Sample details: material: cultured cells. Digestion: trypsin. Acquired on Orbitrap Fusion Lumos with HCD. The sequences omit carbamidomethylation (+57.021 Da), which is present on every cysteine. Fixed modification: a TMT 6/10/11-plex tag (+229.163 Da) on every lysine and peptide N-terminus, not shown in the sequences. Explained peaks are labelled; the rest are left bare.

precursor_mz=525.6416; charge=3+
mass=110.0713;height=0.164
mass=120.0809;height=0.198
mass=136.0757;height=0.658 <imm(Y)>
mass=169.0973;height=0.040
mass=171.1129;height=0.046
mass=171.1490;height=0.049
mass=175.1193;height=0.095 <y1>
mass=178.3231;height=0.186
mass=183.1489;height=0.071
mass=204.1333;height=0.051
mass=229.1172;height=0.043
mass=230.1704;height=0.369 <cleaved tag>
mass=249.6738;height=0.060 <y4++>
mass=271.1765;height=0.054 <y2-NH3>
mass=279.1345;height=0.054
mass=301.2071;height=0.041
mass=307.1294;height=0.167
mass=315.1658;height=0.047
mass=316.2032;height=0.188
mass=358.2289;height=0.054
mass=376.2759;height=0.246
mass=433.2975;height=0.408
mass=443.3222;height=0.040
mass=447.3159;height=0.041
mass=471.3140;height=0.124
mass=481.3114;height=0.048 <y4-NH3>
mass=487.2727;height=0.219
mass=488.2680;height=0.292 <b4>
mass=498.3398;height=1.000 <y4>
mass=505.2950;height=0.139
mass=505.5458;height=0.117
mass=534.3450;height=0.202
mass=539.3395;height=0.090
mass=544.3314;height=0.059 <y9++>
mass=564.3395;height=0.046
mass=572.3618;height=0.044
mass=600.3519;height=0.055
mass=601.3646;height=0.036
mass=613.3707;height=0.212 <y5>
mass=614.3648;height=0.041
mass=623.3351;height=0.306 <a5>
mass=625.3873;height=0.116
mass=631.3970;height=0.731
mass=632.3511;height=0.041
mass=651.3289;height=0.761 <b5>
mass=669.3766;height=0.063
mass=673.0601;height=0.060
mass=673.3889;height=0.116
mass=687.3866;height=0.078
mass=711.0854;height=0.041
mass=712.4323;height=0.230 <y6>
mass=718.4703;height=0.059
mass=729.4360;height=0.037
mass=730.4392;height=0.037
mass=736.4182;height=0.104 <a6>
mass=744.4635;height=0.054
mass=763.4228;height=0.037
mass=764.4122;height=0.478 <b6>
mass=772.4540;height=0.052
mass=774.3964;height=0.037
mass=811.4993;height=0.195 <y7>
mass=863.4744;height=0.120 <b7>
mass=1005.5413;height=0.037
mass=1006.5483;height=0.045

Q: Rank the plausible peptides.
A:
* SGGGYIVVDPILR (confidence 0.99)

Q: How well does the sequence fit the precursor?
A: Calculation gives m/z 525.6416, hence an error of -0.1 ppm.

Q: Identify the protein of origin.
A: Glycogen debranching enzyme (AGL, P35573), residues 102 to 114.

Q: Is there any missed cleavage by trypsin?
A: No, none.

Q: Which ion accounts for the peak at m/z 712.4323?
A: The identity of the m/z 712.4323 peak is y6: the last 6 residues (VDPILR), charge 1+.